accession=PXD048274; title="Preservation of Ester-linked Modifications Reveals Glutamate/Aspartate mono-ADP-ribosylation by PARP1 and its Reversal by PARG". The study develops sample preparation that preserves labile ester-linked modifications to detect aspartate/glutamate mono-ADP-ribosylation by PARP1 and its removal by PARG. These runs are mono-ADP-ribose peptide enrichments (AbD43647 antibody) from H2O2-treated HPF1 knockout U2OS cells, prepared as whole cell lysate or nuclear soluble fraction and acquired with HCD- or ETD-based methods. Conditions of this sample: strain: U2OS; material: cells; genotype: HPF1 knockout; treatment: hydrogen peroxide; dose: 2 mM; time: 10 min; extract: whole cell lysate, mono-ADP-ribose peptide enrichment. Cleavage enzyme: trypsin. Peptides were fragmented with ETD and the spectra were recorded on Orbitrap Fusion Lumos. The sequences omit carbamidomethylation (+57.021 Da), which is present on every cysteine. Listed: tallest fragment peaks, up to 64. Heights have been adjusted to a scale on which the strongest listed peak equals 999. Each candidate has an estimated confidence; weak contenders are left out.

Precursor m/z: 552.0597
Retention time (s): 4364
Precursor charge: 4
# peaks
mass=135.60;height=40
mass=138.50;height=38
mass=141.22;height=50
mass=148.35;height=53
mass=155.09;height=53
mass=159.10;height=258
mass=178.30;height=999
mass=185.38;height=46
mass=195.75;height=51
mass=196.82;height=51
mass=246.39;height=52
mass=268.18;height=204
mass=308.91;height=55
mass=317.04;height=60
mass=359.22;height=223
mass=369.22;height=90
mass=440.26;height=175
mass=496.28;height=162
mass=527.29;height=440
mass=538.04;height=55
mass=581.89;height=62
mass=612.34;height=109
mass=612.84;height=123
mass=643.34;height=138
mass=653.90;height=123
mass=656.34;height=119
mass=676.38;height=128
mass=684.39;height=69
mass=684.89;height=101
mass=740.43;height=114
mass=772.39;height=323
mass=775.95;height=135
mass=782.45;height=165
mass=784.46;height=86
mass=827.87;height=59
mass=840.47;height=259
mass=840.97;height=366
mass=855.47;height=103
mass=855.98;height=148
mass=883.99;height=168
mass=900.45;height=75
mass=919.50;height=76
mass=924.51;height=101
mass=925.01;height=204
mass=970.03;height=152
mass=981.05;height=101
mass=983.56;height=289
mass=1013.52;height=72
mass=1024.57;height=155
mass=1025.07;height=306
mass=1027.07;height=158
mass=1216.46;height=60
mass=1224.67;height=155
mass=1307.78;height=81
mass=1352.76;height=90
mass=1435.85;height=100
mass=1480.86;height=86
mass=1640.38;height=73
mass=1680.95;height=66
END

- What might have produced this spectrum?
  HLTASEAKKLPIQEFHLSR
Assignment confidence: 99%

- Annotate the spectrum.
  {"155.09": "c1", "159.10": "z1", "268.18": "c2", "359.22": "z3", "369.22": "c3", "440.26": "c4", "496.28": "z4", "527.29": "c5", "612.34": "z10^2", "612.84": "z10^2 13C", "643.34": "z5", "653.90": "c12^2", "656.34": "c6", "676.38": "z11^2", "740.43": "z12^2", "772.39": "z6", "775.95": "z13^2", "782.45": "c14^2", "840.47": "z14^2", "840.97": "z14^2 13C", "855.47": "c8", "855.98": "c15^2", "883.99": "z15^2", "900.45": "z7", "919.50": "z16^2", "924.51": "c16^2", "925.01": "c16^2 13C", "970.03": "z17^2", "981.05": "c17^2", "983.56": "c9", "1013.52": "z8", "1024.57": "c18^2", "1025.07": "c18^2 13C", "1224.67": "z10+H", "1352.76": "z11+H", "1480.86": "z12+H", "1680.95": "z14+H"}

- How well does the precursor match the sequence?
  The deviation from the calculated m/z of 552.0589 is +1.4 ppm.